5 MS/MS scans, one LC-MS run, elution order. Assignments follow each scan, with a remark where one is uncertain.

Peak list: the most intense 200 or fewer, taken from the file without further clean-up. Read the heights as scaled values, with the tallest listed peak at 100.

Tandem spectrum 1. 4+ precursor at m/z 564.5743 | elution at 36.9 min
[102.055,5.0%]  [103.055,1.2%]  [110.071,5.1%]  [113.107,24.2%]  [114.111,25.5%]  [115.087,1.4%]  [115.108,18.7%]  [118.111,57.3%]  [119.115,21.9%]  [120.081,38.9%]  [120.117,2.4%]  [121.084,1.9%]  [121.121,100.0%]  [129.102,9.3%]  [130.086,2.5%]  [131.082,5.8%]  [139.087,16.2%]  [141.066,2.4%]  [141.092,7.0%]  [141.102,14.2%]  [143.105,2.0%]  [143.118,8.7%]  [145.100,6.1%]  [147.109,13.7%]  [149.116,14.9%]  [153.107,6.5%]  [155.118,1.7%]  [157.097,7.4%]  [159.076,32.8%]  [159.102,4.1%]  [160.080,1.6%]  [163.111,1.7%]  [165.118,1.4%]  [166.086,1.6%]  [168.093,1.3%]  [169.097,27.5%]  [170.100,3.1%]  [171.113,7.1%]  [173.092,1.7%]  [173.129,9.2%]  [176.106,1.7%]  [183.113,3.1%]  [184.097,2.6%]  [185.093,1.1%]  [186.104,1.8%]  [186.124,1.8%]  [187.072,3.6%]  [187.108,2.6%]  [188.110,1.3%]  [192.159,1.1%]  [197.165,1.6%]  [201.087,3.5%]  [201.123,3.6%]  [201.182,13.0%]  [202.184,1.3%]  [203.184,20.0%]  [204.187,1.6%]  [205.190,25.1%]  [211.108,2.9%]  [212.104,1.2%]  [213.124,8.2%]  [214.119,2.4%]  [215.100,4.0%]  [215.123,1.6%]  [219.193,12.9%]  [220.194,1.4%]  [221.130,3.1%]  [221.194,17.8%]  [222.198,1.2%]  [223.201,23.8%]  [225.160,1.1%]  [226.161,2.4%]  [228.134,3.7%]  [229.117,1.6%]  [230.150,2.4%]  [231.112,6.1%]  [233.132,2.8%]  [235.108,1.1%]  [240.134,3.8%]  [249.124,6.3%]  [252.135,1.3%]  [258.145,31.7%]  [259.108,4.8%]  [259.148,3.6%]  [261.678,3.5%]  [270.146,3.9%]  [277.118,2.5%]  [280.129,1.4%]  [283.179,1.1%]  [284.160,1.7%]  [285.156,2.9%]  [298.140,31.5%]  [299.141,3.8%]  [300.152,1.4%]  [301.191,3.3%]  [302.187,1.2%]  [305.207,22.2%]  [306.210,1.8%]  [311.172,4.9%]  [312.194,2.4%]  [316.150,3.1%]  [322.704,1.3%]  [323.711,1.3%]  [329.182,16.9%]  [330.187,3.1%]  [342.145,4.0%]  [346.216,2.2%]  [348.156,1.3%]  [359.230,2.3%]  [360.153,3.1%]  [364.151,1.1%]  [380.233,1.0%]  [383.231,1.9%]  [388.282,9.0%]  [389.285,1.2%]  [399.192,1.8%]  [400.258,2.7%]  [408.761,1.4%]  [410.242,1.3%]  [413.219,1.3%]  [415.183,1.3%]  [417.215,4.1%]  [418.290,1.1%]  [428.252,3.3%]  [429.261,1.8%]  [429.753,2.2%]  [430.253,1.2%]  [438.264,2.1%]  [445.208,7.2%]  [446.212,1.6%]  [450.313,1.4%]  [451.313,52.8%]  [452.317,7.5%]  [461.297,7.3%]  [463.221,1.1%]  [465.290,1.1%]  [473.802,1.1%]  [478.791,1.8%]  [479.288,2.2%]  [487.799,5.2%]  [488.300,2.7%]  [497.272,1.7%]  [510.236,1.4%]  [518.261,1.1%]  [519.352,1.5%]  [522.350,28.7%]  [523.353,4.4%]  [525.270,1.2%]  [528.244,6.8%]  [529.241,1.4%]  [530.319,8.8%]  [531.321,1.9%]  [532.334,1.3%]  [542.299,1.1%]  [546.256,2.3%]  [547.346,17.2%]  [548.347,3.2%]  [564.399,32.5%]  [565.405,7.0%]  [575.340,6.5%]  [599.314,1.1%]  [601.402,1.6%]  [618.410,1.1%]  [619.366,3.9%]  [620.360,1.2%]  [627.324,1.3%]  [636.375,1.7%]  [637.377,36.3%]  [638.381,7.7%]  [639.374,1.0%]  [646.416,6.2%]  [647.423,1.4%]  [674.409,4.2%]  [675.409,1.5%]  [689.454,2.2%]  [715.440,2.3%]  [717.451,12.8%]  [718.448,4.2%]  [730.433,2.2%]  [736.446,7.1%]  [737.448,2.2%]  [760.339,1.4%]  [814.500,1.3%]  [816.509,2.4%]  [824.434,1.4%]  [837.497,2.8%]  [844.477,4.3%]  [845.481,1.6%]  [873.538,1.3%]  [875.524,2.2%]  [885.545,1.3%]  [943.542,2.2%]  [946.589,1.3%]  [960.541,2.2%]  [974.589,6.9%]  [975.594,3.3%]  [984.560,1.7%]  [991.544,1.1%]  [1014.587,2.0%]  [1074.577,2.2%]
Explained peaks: 451.313 y1 | 226.161 y1²⁺ | 522.350 y2 | 261.678 y2²⁺ | 637.377 y3 | 736.446 y4 | 837.497 y5 | 984.560 y6 | 159.076 b2 | 258.145 b3 | 329.182 b4 | 428.252 b5 | 542.299 b6 | 974.589 b7 | 487.799 b7²⁺ | 636.375 b10²⁺ | 619.366 y3-H2O | 620.360 y3-NH3 | 141.066 b2-H2O | 240.134 b3-H2O | 311.172 b4-H2O | 410.242 b5-H2O | 525.270 b6-NH3 | 478.791 b7-H2O²⁺ | 479.288 b7-NH3²⁺ | 131.082 a2 | 230.150 a3 | 946.589 a7 | 228.134 int GVA | 280.129 int PAE-H2O | 285.156 int AVN | 298.140 int PAE | 316.150 int TVD | 348.156 int AEF | 445.208 int PAEF | 546.256 int PAEFT | 646.416 int VNK(itraq8) | 715.440 int NK(itraq8)PA | 717.451 int AVNK(itraq8) | 730.433 int K(itraq8)PAE | 102.055 imm. E | 113.107 tag reporter | 114.111 tag reporter | 115.108 tag reporter | 118.111 tag reporter | 119.115 tag reporter | 120.117 tag reporter | 121.121 tag reporter | 160.080 b2+i | 259.148 b3+i | 299.141 int PAE+i | 330.187 b4+i | 446.212 int PAEF+i | 452.317 y1+i | 488.300 b7²⁺+i | 523.353 y2+i | 638.381 y3+i | 647.423 int VNK(itraq8)+i | 737.448 y4+i | 975.594 b7+i
Top hit: TGVAVNK(itraq8)PAEFTVDAK(itraq8)
Confidence: 99%
Alternatives: none found
Theoretical neutral mass: 2254.2783 Da | Precursor mass error: -4.5 ppm | Measured neutral mass: 2254.268 Da

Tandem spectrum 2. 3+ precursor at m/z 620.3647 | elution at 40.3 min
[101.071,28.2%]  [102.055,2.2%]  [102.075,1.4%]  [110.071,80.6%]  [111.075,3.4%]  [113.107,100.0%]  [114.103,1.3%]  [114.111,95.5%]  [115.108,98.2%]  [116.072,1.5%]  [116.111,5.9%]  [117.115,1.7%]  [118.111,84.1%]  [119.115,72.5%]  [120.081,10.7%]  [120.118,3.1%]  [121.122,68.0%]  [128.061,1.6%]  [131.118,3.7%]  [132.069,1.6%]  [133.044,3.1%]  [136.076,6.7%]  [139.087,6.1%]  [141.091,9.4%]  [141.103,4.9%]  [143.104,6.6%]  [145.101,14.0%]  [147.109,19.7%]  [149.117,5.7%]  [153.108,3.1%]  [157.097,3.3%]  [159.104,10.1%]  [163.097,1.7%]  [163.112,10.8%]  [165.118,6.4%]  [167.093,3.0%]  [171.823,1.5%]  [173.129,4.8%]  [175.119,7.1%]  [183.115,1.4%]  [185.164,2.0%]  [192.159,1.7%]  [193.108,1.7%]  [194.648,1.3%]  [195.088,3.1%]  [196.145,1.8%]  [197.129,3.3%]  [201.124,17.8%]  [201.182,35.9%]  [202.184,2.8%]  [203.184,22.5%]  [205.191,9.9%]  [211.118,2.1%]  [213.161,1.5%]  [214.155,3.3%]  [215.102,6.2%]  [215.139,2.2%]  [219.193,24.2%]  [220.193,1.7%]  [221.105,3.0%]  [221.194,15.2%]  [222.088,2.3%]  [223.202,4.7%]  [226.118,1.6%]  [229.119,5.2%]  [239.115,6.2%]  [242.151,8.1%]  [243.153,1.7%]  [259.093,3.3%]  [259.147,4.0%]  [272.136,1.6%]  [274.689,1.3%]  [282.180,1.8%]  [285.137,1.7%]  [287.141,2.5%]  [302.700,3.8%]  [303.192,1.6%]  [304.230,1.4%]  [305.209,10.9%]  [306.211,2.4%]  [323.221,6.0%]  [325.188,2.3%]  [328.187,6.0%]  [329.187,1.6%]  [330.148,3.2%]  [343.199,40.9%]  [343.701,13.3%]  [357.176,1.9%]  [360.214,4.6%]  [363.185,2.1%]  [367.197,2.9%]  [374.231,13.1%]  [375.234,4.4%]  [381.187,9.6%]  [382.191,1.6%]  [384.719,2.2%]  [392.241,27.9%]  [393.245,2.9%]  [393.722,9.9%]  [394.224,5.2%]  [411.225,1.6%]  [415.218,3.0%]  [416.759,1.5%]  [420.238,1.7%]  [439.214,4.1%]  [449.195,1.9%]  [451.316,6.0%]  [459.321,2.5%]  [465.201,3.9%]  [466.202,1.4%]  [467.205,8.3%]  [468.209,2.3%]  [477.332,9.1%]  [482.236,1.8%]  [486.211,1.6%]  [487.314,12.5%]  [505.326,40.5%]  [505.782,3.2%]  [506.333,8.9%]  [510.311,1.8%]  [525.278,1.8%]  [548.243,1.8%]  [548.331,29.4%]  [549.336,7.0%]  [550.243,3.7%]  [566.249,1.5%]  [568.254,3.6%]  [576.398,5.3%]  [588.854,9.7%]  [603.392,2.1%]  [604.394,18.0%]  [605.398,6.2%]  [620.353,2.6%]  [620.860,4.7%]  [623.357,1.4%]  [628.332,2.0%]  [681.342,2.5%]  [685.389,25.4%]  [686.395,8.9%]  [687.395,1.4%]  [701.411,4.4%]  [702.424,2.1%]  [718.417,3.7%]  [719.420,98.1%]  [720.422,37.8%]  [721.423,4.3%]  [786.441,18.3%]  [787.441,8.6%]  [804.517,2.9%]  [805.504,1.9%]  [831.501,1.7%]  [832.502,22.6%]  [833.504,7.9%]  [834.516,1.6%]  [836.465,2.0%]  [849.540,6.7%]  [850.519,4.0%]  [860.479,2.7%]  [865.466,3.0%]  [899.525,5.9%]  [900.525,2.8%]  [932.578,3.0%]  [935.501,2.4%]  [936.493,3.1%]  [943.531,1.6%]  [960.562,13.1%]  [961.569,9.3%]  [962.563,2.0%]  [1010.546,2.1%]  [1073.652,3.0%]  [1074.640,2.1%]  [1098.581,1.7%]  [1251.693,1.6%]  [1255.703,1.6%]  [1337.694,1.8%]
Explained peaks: 451.316 y1 | 548.331 y2 | 685.389 y3 | 343.199 y3²⁺ | 786.441 y4 | 393.722 y4²⁺ | 899.525 y5 | 392.241 b1 | 505.326 b2 | 604.394 b3 | 719.420 b4 | 832.502 b5 | 960.562 b6 | 1073.652 b7 | 384.719 y4-H2O²⁺ | 1010.546 y6-NH3 | 505.782 y6-NH3²⁺ | 487.314 b2-H2O | 701.411 b4-H2O | 943.531 b6-NH3 | 477.332 a2 | 576.398 a3 | 197.129 int LT-H2O | 201.124 int DL-CO | 214.155 int LQ-CO | 215.102 int VD | 215.139 int LT | 229.119 int DL | 242.151 int LQ | 328.187 int LVD | 357.176 int DLQ | 101.071 imm. Q | 110.071 imm. H | 305.209 tag ion | 113.107 tag reporter | 114.103 tag reporter | 114.111 tag reporter | 115.108 tag reporter | 116.111 tag reporter | 117.115 tag reporter | 118.111 tag reporter | 119.115 tag reporter | 120.118 tag reporter | 121.122 tag reporter | 102.075 imm. Q+i | 111.075 imm. H+i | 243.153 int LQ+i | 306.211 tag ion+i | 329.187 int LVD+i | 343.701 y3²⁺+i | 393.245 b1+i | 394.224 y4²⁺+i | 506.333 b2+i | 549.336 y2+i | 605.398 b3+i | 686.395 y3+i | 687.395 y3+2i | 720.422 b4+i | 721.423 b4+2i | 787.441 y4+i | 833.504 b5+i | 900.525 y5+i | 961.569 b6+i
Top hit: (itraq8)-SLVDLQLTHN(-nh3)K(itraq8)
Confidence: 75%
Alternatives: none found
Measured neutral mass: 1858.072 Da

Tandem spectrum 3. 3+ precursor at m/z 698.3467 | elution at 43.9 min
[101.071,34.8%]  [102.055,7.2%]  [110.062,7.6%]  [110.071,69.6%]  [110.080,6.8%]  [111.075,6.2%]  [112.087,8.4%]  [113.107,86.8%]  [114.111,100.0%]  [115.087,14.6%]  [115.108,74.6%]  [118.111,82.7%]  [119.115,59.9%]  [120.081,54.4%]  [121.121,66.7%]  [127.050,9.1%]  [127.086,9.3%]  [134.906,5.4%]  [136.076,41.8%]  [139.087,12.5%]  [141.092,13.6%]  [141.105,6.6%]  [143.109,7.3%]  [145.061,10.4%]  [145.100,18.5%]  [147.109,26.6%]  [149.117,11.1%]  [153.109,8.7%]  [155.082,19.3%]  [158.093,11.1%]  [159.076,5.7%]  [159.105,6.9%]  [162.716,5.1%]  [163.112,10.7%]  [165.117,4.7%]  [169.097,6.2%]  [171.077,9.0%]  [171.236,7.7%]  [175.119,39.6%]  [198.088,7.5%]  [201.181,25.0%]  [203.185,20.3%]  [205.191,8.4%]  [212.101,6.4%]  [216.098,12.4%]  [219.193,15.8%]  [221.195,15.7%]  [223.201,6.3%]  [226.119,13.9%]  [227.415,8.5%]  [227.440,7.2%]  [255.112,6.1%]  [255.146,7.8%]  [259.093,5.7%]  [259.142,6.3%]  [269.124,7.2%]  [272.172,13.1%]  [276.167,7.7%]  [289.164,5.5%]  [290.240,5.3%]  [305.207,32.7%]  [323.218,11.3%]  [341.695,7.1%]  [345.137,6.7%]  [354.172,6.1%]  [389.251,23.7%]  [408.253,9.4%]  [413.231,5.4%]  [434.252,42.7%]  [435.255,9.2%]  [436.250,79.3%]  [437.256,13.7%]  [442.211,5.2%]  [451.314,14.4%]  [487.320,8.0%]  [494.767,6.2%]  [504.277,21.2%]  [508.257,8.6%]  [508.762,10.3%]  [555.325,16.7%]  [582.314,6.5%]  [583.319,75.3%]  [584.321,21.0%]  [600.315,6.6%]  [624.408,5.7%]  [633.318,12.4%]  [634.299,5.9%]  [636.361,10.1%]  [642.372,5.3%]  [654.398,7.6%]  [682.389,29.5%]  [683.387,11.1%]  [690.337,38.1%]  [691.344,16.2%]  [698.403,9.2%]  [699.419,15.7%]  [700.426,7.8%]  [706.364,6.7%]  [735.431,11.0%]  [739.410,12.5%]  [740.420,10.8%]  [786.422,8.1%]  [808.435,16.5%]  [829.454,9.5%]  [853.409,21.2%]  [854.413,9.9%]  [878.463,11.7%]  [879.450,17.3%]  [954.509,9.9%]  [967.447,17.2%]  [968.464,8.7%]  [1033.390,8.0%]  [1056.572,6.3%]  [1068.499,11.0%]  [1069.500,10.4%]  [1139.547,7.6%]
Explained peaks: 175.119 y1 | 276.167 y2 | 389.251 y3 | 504.277 y4 | 633.318 y5 | 690.337 y6 | 853.409 y7 | 967.447 y8 | 1068.499 y9 | 1139.547 y10 | 634.299 y11²⁺ | 436.250 b1 | 583.319 b2 | 682.389 b3 | 739.410 b4 | 954.509 b6 | 158.093 y1-NH3 | 259.142 y2-NH3 | 808.435 b5-H2O | 408.253 a1 | 555.325 a2 | 654.398 a3 | 101.071 imm. Q | 102.055 imm. E | 112.087 imm. R-NH3 | 136.076 imm. Y | 113.107 tag reporter | 114.111 tag reporter | 115.108 tag reporter | 118.111 tag reporter | 119.115 tag reporter | 121.121 tag reporter | 437.256 b1+i | 584.321 b2+i | 683.387 b3+i | 691.344 y6+i | 740.420 b4+i | 854.413 y7+i | 1069.500 y9+i
Top hit: (itraq8)-MFVGSQATNYGEDLTR
Confidence: 99%
Alternatives: none found
Theoretical neutral mass: 2092.0202 Da | Precursor mass error: -0.9 ppm | Taxon: Capra hircus | Measured neutral mass: 2092.018 Da

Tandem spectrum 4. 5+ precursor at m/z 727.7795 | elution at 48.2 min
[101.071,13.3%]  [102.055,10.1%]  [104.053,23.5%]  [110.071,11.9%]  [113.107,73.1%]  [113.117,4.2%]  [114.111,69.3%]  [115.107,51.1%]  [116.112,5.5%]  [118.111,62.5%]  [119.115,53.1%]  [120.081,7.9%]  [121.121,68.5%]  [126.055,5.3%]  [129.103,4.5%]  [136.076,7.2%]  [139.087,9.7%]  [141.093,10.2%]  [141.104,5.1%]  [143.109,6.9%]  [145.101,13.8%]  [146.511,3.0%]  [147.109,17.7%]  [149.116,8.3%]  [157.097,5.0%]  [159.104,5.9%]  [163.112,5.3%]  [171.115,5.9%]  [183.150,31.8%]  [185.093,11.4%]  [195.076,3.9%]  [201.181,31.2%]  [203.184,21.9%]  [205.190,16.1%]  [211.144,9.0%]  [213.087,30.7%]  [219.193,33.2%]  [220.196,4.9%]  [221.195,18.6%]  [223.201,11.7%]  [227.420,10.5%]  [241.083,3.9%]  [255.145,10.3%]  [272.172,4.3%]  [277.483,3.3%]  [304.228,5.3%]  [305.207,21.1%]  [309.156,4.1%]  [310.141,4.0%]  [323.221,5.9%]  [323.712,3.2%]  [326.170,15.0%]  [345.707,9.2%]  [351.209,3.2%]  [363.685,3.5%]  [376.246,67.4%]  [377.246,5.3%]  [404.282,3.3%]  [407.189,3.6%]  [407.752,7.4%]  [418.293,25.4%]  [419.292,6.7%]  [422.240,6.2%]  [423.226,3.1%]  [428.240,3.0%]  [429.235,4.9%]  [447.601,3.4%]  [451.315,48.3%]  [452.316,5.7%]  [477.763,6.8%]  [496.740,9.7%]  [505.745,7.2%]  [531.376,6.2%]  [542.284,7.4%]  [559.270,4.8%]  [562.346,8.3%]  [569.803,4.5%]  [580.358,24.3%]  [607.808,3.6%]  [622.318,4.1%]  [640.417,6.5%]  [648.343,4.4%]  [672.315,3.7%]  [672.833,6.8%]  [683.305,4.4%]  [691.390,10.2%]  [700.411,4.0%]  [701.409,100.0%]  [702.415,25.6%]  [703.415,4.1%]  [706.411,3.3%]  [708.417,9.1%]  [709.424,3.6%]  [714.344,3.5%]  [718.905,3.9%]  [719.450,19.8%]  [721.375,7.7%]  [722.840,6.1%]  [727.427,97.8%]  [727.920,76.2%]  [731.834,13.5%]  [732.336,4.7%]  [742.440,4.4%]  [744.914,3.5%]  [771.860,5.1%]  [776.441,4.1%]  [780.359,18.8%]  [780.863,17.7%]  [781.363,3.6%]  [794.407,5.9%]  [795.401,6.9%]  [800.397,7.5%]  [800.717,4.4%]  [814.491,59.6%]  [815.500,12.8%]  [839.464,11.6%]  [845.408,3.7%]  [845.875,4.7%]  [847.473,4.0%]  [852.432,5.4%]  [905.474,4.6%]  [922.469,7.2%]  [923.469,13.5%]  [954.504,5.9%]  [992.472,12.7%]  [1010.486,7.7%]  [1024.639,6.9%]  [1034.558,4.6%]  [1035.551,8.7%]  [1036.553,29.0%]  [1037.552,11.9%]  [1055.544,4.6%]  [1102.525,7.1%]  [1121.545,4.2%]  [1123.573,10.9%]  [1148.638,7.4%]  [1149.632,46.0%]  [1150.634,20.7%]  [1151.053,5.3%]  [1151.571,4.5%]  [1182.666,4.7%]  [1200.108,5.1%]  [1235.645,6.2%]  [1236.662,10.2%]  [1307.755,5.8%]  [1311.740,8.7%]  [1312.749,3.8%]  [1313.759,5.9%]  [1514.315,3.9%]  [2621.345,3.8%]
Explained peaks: 451.315 y1 | 580.358 y2 | 708.417 y3 | 839.464 y4 | 954.504 y5 | 1055.544 y6 | 722.840 y9²⁺ | 780.359 y10²⁺ | 1102.525 y13²⁺ | 1151.053 y14²⁺ | 376.246 b1 | 701.409 b4 | 814.491 b5 | 1024.639 b7 | 562.346 y2-H2O | 691.390 y3-NH3 | 345.707 y3-H2O²⁺ | 310.141 int PDP | 326.170 int PLD | 407.189 int PDPP | 423.226 int PIPD | 742.440 int PPK(itraq8)D | 101.071 imm. Q | 102.055 imm. E | 104.053 imm. M | 113.107 tag reporter | 113.117 tag reporter | 114.111 tag reporter | 115.107 tag reporter | 116.112 tag reporter | 118.111 tag reporter | 119.115 tag reporter | 121.121 tag reporter | 377.246 b1+i | 452.316 y1+i | 702.415 b4+i | 703.415 b4+2i | 709.424 y3+i | 780.863 y10²⁺+i | 781.363 y10²⁺+2i | 815.500 b5+i
Top hit: (itraq8)-APLDIPIPDPPPK(itraq8)DDEMETDMQEK(itraq8) at M+1
Confidence: 99%
Alternatives: none found
Theoretical neutral mass: 3632.8722 Da | Taxon: Capra hircus | Measured neutral mass: 3633.861 Da (M+1 peak)

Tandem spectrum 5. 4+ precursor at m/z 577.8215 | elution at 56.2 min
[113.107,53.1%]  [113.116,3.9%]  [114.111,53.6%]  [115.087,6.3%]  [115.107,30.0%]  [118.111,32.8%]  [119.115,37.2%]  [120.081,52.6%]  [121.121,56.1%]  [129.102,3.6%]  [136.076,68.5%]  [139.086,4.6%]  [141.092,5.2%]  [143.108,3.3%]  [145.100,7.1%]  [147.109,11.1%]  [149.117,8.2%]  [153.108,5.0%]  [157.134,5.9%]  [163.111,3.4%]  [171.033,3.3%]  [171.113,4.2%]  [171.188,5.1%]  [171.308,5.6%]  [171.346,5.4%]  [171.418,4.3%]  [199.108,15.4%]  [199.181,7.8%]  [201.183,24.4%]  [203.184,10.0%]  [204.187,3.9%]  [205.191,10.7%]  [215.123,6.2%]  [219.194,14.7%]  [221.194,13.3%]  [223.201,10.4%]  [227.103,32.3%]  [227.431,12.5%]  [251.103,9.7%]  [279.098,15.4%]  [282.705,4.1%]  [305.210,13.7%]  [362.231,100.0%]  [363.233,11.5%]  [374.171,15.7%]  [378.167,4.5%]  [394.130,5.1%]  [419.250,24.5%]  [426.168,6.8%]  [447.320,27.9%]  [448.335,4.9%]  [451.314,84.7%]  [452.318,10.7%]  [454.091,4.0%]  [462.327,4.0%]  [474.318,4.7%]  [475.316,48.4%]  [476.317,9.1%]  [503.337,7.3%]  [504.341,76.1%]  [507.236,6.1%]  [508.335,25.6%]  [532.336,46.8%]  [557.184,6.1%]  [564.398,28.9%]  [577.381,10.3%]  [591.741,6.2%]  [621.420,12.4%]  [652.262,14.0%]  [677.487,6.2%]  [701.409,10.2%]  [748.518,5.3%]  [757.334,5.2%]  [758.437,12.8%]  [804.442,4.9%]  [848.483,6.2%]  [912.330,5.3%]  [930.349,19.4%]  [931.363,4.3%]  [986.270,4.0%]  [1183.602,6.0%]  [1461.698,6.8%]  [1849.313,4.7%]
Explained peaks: 451.314 y1 | 564.398 y2 | 282.705 y2²⁺ | 677.487 y3 | 748.518 y4 | 804.442 y10²⁺ | 362.231 b1 | 475.316 b2 | 701.409 b4 | 848.483 b5 | 1183.602 b7 | 1461.698 b9 | 447.320 a2 | 171.113 int VA | 199.108 int PE-CO | 227.103 int PE | 251.103 int YD-CO | 279.098 int YD | 374.171 int PEF | 378.167 int YDV | 136.076 imm. Y | 305.210 tag ion | 113.107 tag reporter | 113.116 tag reporter | 114.111 tag reporter | 115.107 tag reporter | 118.111 tag reporter | 119.115 tag reporter | 121.121 tag reporter | 363.233 b1+i | 452.318 y1+i | 476.317 b2+i
Top hit: (itraq8)-GIPEFYD(cam)YDVALIK(itraq8)
Confidence: 55%
Alternatives: (itraq8)-GIPEFYDYD(cam)VALIK(itraq8) - 10%; (itraq8)-GIPE(cam)FYDYDVALIK(itraq8) - 5%
Measured neutral mass: 2307.257 Da

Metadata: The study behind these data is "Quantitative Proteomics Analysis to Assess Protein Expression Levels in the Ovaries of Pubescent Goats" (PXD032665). This sample is of Capra hircus origin. Ovarian proteins extracted, trypsin digested, iTRAQ labelled and pooled; Easy-nLC 1200 C18 nano-LC (60 min gradient) coupled to Orbitrap Exploris 480, nano-ESI positive, data-dependent acquisition with HCD. The sample: strain: Anhui white goat; material: ovary; itraq mix: prepubertal and pubertal ovaries. Proteins were cut into peptides with trypsin.